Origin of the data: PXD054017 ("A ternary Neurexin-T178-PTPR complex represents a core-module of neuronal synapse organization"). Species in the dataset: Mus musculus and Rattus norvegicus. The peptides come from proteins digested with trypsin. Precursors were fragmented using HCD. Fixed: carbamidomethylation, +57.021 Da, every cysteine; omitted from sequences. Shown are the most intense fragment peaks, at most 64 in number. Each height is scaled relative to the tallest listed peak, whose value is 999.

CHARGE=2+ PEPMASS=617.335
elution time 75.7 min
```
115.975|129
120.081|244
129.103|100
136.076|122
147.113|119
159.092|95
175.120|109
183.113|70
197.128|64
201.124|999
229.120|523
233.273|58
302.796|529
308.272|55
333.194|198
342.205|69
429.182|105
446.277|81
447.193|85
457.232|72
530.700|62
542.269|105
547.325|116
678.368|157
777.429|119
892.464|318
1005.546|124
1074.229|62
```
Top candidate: DLIDVMTLWK (confident)
PTMs: none | Monoisotopic mass: 1232.6475 Da | Share of listed intensity explained: 65% | Bond coverage: 8 of 9 | Taxon: Rattus norvegicus | Residues whose order the peaks leave open: D1-L2
Ion assignments: y1-H2O at 129.103, y1 at 147.113, immonium W at 159.092, a2 at 201.124, b2 at 229.120, y2 at 333.194, b3 at 342.205, y3 at 446.277, int. DVMT at 447.193, b4 at 457.232, y4 at 547.325, y5 at 678.368, y6 at 777.429, y7 at 892.464, y8 at 1005.546